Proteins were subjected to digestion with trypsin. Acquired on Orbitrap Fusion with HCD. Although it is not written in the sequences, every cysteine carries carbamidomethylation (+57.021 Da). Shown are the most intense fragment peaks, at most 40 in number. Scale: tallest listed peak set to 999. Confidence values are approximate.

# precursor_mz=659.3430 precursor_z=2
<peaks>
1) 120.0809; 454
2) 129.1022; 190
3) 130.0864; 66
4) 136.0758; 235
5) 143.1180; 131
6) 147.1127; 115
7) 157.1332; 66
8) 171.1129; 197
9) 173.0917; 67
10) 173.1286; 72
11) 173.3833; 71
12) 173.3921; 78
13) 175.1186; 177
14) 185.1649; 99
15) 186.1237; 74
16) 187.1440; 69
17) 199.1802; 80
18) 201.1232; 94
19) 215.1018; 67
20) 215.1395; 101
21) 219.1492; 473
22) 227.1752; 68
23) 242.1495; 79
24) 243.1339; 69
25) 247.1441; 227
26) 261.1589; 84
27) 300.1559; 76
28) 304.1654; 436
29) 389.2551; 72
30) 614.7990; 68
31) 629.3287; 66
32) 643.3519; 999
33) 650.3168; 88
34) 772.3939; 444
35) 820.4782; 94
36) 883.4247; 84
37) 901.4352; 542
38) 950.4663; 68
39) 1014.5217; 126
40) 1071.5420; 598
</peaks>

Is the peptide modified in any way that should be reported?
No modification to report.

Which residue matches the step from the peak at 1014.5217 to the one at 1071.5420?
The observed gap, 57.0203, agrees with the residue mass of glycine (G), 57.0215.

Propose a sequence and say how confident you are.
1. VFGLEEPGNVTR 99%

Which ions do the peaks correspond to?
175.1186 is y1; 643.3519 is y6; 901.4352 is y8; 1014.5217 is y9; 1071.5420 is y10; 247.1441 is b2; 304.1654 is b3; 772.3939 is b7; 883.4247 is y8-H2O; 219.1492 is a2; 143.1180 is GL-CO internal; 171.1129 is GL internal; 173.1286 is VT-CO internal; 201.1232 is VT internal; 215.1395 is LE-CO internal; 243.1339 is LE internal; 300.1559 is GLE internal; 120.0809 is F immonium

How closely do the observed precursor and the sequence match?
A theoretical m/z of 659.3435 puts the error at -0.8 ppm.

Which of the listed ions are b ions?
b2, b3 and b7.

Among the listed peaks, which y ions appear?
y1, y6, y8, y9 and y10.

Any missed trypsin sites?
None were missed.